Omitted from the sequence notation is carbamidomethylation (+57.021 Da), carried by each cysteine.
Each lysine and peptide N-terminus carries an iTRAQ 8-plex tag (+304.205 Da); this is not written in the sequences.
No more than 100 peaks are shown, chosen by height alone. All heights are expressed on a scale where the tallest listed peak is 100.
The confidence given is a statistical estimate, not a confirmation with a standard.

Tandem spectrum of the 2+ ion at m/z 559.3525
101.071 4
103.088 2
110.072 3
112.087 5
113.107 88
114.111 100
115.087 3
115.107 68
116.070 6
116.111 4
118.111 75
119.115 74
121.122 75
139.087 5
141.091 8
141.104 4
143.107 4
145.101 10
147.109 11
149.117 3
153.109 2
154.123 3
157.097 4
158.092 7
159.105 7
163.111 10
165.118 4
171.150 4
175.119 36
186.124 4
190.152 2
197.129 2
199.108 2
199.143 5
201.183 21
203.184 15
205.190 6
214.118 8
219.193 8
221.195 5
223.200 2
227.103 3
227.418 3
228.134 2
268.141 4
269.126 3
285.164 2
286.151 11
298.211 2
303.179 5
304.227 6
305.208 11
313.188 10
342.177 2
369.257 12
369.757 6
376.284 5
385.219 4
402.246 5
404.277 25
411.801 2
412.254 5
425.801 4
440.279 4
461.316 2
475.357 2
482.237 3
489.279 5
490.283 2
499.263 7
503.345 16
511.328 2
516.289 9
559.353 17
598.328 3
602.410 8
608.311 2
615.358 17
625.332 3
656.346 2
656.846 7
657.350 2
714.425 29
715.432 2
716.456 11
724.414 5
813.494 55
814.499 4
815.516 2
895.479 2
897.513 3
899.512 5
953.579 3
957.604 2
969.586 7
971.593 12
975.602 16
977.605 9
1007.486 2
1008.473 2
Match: VVVNVQR [99%]
Modified residues: only the fixed ones
Calculated monoisotopic mass: 1116.6922 Da
Bond coverage: 6 of 6
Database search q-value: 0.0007
Protein: Ras GTPase-activating protein 4B (LOC102184306, A0A452G8W3)
Position in protein: 215-221
Species: Capra hircus
Order not fixed by the main ion series: none
Peaks accounted for:
114.111,reporter ion
113.107,reporter ion
118.111,reporter ion
121.122,reporter ion
119.115,reporter ion
115.107,reporter ion
175.119,y1
714.425,y6
404.277,b1
615.358,y5
559.353,prec(2+)
503.345,b2
286.151,y2-NH3
716.456,b4
313.188,internal VVN
516.289,y4
602.410,b3
499.263,y4-NH3
158.092,y1-NH3
412.254,internal VVNV
303.179,y2
402.246,y3
112.087,imm(R-NH3)
376.284,a1
116.111,reporter ion
385.219,y3-NH3
101.071,imm(Q)
598.328,y5-NH3
715.432,y6 M+1
815.516,b5
285.164,y2-H2O
475.357,a2
342.177,internal NVQ

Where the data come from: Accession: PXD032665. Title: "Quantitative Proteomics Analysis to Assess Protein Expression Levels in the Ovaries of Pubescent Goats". Derived from Capra hircus. Recorded for this sample: strain: Anhui white goat; material: ovary; itraq mix: prepubertal and pubertal ovaries. The enzyme used for digestion was trypsin. Spectra from Q Exactive HF.